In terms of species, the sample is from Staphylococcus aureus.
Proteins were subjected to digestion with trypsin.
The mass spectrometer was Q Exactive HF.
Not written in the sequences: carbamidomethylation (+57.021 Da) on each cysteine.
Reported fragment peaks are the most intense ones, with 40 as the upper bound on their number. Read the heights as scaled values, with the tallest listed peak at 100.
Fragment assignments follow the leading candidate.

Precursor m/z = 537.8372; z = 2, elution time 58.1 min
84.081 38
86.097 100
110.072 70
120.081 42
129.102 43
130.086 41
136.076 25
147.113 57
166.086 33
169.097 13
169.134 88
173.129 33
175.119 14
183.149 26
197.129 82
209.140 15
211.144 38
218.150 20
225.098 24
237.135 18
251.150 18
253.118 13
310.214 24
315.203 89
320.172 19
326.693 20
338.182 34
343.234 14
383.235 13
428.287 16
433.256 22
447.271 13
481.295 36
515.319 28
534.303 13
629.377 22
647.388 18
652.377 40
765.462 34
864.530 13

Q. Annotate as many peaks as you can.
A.
147.11: y1 +K
218.15: y2 +A
315.20: y3 +P
428.29: y4 +L
515.32: y5 +S
652.38: y6 +H
326.69: y6++
765.46: y7 +I
383.24: y7++
864.53: y8 +V
481.30: y9++ +P
211.14: b2 +IP
310.21: b3 +V
647.39: b6 +IHS
129.10: y1-H2O
130.09: y1-NH3
629.38: b6-H2O
183.15: a2
169.10: int(PA)
169.13: int(PV-CO)
197.13: int(PV)
225.10: int(HS)
251.15: int(IH)
320.17: int(IHS-H2O)
338.18: int(IHS)
447.27: int(PVIH)
534.30: int(PVIHS)
84.08: Imm-K-NH3
86.10: Imm-L/I
110.07: Imm-H

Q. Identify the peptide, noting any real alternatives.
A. IPVIHSLPAK
Estimated confidence: 99%
Runners-up: -

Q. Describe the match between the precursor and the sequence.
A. Calc. m/z 537.8371, error +0.1 ppm.

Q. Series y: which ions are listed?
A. y1, y2, y3, y4, y5, y6, y7, y8 and y9.

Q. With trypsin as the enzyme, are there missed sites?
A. Missed sites: 0.

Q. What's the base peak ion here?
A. Identity of m/z 86.097: Imm-L/I - the immonium ion of leucine or isoleucine.